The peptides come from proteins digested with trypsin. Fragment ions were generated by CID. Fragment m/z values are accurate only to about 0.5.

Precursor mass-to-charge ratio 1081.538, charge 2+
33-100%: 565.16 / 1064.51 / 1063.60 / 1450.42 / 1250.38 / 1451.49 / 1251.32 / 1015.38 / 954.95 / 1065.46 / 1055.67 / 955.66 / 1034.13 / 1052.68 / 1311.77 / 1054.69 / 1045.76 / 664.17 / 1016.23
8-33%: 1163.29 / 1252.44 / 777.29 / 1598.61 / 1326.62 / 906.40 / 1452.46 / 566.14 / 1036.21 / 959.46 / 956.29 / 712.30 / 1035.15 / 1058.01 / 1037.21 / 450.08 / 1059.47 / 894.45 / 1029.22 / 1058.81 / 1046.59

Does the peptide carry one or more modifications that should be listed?
Yes, the peptide carries carbamidomethylation on C17.

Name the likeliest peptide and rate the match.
{"IVTGDLISLSEQELVDC(cam)DR": "almost certain, 99%"}

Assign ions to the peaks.
450.08 = y3, 565.16 = y4, 664.17 = y5, 777.29 = y6, 906.40 = y7, 1034.13 = y8, 1163.29 = y9, 1250.38 = y10, 1450.42 = y12, 712.30 = b7, 894.45 = b9-H2O, 566.14 = y4 13C, 1035.15 = y8 13C, 1251.32 = y10 13C, 1451.49 = y12 13C

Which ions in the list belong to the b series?
b7.

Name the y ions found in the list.
y3, y4, y5, y6, y7, y8, y9, y10 and y12.